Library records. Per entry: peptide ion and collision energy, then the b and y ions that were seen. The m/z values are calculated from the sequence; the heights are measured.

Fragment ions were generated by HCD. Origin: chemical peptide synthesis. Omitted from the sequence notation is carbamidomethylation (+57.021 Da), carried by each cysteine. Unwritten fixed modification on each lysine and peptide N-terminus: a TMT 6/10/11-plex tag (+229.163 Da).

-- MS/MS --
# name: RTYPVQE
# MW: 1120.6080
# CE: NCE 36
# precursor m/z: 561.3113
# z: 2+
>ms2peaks
148.0604|17 y1+
276.1190|28 y2+
374.2212|90 b4++
386.2713|14 b1+
423.7554|45 b5++
472.2402|20 y4+
487.7847|100 b6++
650.3823|34 b3+
846.5035|64 b5+
974.5621|11 b6+

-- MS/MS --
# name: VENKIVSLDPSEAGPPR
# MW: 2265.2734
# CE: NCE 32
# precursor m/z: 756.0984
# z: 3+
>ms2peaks
329.2386|6 b1+
458.2812|3 b2+
465.2946|10 b4++
497.2831|16 y5+
521.8367|19 b5++
571.3709|19 b6++
614.8869|13 b7++
671.4290|6 b8++
728.9424|100 b9++
810.4105|65 y8+
885.5061|6 b12++
949.5354|3 b14++
1125.5535|3 y11+

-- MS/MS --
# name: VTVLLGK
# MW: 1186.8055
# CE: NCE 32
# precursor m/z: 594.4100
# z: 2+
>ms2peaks
329.2386|77 b1+
330.2363|6 y4++
376.2757|15 y1+
430.2863|39 b2+
433.2972|70 y2+
529.3547|54 b3+
546.3813|55 y3+
642.4388|56 b4+
659.4653|65 y4+
755.5228|44 b5+
758.5338|30 y5+
812.5443|10 b6+
859.5814|100 y6+